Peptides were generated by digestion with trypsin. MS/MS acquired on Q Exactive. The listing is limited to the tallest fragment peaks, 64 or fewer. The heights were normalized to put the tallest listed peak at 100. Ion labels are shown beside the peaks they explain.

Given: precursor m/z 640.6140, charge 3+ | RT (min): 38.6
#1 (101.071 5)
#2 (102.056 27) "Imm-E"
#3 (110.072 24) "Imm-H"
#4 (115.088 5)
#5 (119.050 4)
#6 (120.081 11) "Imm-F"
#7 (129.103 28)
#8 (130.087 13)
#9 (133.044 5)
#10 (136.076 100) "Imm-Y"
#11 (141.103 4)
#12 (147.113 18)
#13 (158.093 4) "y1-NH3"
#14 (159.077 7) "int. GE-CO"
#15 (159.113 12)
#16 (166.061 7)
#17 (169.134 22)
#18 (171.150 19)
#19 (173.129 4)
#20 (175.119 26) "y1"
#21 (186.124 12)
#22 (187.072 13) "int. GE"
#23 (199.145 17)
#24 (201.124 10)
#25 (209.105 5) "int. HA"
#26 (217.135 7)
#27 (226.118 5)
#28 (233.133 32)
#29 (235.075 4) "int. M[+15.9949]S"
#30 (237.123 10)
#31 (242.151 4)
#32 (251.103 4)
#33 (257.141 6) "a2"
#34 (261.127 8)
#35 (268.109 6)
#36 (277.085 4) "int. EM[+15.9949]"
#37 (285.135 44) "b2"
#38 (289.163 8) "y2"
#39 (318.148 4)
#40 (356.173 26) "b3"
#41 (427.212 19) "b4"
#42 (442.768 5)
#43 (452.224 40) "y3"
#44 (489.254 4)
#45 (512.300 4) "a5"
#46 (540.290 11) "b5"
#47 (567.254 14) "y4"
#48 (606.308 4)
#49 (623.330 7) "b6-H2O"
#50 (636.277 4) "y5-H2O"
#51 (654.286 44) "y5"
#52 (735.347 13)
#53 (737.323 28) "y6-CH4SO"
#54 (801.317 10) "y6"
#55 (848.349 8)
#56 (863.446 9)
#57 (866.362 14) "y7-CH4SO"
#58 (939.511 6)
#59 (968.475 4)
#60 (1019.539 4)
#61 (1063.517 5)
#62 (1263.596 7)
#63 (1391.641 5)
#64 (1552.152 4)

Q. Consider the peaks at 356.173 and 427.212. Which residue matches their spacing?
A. Gap of 71.039 observed, consistent with residue mass 71.037 for alanine (A).

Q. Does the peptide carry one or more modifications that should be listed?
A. Yes, list oxidation on M11.

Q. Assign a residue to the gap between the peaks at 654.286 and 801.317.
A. Between the peaks lies a gap of 147.031, matching methionine (M) with oxidation, for which the residue mass is 147.035.

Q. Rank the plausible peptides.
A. FHAALTYGEEM[+15.9949]SDYNR
Conf.: 99%

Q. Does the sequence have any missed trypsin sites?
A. Missed sites: 0.

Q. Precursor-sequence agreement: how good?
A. m/z calculated: 640.6125. Resulting error: +2.4 ppm.

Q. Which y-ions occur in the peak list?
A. y1, y2, y3, y4, y5 and y6.